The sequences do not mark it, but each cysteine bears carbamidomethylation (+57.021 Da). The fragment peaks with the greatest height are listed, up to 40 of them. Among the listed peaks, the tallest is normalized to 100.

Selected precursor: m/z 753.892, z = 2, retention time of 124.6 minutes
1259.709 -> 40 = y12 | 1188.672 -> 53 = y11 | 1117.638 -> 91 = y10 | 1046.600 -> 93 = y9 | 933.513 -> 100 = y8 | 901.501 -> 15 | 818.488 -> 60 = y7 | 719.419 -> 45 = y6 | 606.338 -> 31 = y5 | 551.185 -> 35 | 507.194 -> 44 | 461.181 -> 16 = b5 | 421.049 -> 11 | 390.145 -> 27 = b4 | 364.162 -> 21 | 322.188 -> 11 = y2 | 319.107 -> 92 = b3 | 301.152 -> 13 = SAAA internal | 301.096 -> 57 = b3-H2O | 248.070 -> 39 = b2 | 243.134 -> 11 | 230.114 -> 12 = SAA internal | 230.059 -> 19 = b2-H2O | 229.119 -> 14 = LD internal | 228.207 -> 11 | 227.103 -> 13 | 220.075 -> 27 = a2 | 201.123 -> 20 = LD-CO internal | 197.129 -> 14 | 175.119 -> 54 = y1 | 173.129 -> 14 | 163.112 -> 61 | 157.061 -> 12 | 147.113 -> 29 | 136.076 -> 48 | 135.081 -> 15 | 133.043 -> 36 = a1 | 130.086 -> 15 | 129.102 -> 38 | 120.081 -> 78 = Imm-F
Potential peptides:
  CSAAALDVLANVFR [near certain, 99%]
Molecular formula: C65H107N19O20S
Share of listed intensity explained: 72%
Bonds covered: 10 of 13
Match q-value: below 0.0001
Residues whose order the peaks leave open: C1-S2, A10-V12

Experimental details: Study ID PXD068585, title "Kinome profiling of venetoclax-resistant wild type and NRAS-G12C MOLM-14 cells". The sample was sourced from Homo sapiens. Recorded for this sample: strain: MOLM-14; material: cells; genotype: NRAS G12C; extract: multiplexed kinase inhibitor bead enrichment. The proteins had been digested by trypsin. Instrument and fragmentation method: Q Exactive HF, HCD.